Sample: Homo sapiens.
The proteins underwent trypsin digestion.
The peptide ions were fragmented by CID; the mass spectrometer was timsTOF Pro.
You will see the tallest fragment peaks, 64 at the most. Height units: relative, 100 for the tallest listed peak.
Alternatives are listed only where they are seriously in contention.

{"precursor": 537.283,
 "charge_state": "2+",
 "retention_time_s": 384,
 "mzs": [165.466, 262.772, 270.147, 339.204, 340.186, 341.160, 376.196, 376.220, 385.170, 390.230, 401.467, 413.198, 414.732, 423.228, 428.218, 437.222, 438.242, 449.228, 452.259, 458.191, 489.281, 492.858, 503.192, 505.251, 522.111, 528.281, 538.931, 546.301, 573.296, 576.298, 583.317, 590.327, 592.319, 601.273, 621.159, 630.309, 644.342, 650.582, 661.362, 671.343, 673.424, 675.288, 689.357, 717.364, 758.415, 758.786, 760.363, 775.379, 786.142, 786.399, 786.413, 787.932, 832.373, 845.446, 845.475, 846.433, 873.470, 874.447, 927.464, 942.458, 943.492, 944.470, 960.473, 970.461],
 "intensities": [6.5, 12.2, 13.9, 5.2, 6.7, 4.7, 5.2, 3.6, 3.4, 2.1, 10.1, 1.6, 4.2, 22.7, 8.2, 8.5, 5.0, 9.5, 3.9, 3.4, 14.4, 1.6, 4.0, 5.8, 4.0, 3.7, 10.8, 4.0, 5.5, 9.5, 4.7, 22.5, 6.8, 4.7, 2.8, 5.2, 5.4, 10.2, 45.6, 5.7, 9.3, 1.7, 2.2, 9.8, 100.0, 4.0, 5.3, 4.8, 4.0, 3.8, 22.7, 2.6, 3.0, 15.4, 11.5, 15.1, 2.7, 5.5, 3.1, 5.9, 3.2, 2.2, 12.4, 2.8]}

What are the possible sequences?
#1 LDSPSRSPSK [high]

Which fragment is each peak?
661.36 -> y(6), 758.42 -> y(7), 845.45 -> y(8), 423.23 -> y(8) 2+, 960.47 -> y(9), 413.20 -> b(4), 644.34 -> y(6)-NH3, 942.46 -> y(9)-H2O, 528.28 -> prec-H2O 2+

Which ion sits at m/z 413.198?
At m/z 413.198 the ion is b(4), which denotes the first 4 residues (LDSP), charge 1+.